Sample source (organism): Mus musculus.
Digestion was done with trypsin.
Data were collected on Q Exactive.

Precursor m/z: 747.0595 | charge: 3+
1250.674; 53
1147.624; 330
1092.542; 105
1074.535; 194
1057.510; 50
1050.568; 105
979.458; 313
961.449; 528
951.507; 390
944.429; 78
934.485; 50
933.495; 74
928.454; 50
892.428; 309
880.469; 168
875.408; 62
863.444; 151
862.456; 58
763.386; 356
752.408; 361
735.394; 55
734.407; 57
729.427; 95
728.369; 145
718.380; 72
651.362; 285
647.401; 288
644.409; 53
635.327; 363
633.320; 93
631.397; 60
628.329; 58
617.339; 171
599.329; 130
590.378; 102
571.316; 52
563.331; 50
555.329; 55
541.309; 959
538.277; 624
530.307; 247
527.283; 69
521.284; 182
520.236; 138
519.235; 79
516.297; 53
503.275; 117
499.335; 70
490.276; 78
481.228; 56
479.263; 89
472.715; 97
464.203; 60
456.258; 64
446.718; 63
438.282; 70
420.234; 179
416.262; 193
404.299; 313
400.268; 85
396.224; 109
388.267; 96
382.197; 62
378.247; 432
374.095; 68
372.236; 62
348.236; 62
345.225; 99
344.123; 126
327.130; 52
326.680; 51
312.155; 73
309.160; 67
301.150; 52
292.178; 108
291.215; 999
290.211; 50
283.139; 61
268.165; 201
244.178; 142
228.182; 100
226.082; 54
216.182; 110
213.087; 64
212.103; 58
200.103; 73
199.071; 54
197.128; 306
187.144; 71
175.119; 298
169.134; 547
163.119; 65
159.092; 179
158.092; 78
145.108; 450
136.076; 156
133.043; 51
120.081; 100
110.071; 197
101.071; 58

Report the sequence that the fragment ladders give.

Precursor record: m/z 747.0595 | charge 3+ | neutral mass 2238.157 Da.

We read the y series from the C-terminus, starting from water plus a proton (19.018):
y1 291.215: +272.197 = K(+144.10)
y2 378.247: +87.032 = S
y3 538.277: +160.030 = C(+57.02)
y4 651.362: +113.085 = L/I
y5 752.408: +101.046 = T
y6 880.469: +128.061 = Q
y7 951.507: +71.038 = A
y8 1050.568: +99.061 = V
y9 1147.624: +97.056 = P
MH+ minus the last y ion: 1091.54 = a gap of unknown composition

The b-ion series, read from the N-terminus, with a start of 1.007 (one proton):
b1 292.178: +291.171 = F with the terminal +144.10
b2 420.234: +128.056 = Q
b3 521.284: +101.050 = T
b4 635.327: +114.043 = N
b5 763.386: +128.059 = Q
b6 892.428: +129.042 = E
b7 979.458: +87.030 = S
b8 1092.542: +113.084 = L/I

The peptide in the match is [iTRAQ4plex]-FQTNQESLPVAQTLC[Carbamidomethyl]SK[iTRAQ4plex], at 2238.156 Da by calculation. The ladders do not distinguish L from I.

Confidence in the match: 99%
Fragment assignments:
  101.071 immonium Q
  120.081 immonium F
  133.043 immonium C(cam)
  145.108 whole tag
  169.134 int. PV-28
  197.128 int. PV
  200.103 int. AQ
  268.165 int. PVA
  283.139 int. AQT-18
  291.215 y1
  292.178 b1
  301.150 int. AQT
  378.247 y2
  396.224 int. PVAQ
  420.234 b2
  503.275 b3-18
  521.284 b3
  538.277 y3
  635.327 b4
  651.362 y4
  735.394 a5
  752.408 y5
  763.386 b5
  862.456 y6-18
  863.444 y6-17
  875.408 b6-17
  880.469 y6
  892.428 b6
  933.495 y7-18
  934.485 y7-17
  951.507 y7
  961.449 b7-18
  979.458 b7
  1050.568 y8
  1074.535 b8-18
  1092.542 b8
  1147.624 y9